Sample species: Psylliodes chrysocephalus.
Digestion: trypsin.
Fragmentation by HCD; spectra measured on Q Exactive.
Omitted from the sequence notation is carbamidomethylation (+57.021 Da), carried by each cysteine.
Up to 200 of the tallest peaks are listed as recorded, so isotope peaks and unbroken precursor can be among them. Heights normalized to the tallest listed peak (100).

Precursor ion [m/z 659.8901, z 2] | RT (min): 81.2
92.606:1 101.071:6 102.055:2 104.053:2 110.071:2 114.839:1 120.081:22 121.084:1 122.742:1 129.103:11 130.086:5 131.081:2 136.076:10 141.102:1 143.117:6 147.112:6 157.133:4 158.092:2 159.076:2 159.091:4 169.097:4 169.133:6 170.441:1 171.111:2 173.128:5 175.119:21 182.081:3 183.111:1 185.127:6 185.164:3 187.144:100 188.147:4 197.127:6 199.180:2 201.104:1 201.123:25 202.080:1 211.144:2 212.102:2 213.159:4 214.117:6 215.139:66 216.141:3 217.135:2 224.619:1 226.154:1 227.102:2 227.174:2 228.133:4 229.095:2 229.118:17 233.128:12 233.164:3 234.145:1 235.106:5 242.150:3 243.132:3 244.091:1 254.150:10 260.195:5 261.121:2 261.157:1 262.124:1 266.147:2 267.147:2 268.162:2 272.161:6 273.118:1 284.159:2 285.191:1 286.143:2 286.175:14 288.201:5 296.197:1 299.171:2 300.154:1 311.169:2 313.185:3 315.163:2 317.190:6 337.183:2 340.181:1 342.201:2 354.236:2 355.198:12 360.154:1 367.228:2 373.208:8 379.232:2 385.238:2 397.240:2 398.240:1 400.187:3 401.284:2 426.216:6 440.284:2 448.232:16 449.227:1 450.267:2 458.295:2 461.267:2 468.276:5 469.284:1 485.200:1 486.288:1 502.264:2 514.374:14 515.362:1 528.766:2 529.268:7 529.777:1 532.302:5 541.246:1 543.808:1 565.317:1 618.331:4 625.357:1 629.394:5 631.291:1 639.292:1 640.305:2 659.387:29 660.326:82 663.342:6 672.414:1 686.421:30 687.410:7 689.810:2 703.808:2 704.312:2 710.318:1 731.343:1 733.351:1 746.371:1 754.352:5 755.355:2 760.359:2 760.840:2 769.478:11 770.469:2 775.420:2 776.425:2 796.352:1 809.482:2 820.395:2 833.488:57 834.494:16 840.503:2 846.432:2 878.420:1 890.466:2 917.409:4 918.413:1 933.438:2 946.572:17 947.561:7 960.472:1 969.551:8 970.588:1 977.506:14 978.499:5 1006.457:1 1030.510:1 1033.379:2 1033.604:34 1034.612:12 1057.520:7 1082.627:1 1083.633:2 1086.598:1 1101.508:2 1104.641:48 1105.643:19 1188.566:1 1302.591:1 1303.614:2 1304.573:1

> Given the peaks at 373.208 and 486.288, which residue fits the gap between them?
The peaks are 113.080 apart, matching leucine or isoleucine (L/I) with residue mass 113.084.

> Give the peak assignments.
175.12 y1 +R | 288.20 y2 +L | 401.28 y3 +L | 514.37 y4 +I | 629.39 y5 +D | 686.42 y6 +G | 833.49 y7 +F | 946.57 y8 +L | 1033.60 y9 +S | 1104.64 y10 +A | 215.14 b2 +TL | 286.18 b3 +A | 373.21 b4 +S | 486.29 b5 +L | 158.09 y1-NH3 | 197.13 b2-H2O | 268.16 b3-H2O | 355.20 b4-H2O | 187.14 a2 | 458.30 a5 | 131.08 int. AS-CO | 157.13 int. LA-CO | 159.08 int. AS | 173.13 int. SL-CO | 183.11 int. SL-H2O | 185.13 int. LA | 199.18 int. IL-CO | 201.12 int. SL | 227.17 int. IL | 229.12 int. DI | 233.16 int. LF-CO | 254.15 int. LAS-H2O | 261.16 int. LF | 272.16 int. LAS | 342.20 int. DIL | 120.08 imm. F | 121.08 imm. F iso1 | 188.15 a2 iso1 | 216.14 b2 iso1 | 834.49 y7 iso1 | 1034.61 y9 iso1 | 1105.64 y10 iso1

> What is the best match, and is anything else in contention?
TLASLFGDILLR (0.99)

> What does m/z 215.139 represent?
Peak m/z 215.139 -> b2: the first 2 residues (TL), charge 1+.

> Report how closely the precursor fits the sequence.
The error is 0.0 ppm relative to the theoretical m/z of 659.8901.

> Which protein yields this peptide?
Rho-GAP domain-containing protein (PSYICH_LOCUS15091, A0A9P0DDY1), residues 788 to 799.

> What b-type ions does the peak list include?
b2, b3, b4 and b5.